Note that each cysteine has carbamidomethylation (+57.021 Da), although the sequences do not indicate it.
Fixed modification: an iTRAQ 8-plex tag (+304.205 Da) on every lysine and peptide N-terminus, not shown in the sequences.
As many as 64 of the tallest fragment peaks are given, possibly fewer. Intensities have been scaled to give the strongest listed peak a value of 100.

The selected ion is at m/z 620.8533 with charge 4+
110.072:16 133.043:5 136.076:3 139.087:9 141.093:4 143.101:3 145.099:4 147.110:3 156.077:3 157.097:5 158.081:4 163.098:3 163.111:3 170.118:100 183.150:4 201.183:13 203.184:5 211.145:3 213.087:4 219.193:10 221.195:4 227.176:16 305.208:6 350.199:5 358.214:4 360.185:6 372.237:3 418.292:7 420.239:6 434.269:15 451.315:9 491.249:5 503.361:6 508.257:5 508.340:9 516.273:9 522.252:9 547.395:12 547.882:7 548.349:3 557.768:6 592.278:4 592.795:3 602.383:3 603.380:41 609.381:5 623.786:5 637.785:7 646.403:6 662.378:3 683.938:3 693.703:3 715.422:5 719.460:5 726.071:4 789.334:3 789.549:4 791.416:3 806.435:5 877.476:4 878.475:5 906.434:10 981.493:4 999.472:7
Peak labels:
m/z 451.315: y(1)+
m/z 683.938: y(6)++
m/z 719.460: y(7)++
m/z 420.239: b(1)+
m/z 791.416: b(4)+
m/z 906.434: b(5)+
m/z 522.252: b(6)++
m/z 557.768: b(7)++
m/z 637.785: b(8)++
m/z 110.072: imm(H)
m/z 133.043: imm(C(cam))
Sequence: DLEEDHACIPLKK (very strong)
Mods: only the fixed ones; Formula: C88[13C]21H182N27[15N]3O32S; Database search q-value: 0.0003; Order not fixed by the main ion series: L2-E4, I9-K12

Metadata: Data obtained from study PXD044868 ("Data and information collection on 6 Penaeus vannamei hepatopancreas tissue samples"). The analysed material came from Penaeus vannamei. Recorded for this sample: material: hepatopancreas; treatment: white spot syndrome virus infection; time: 12 h post infection. Digestion of the proteins employed trypsin. The instrument in this experiment was Q Exactive HF.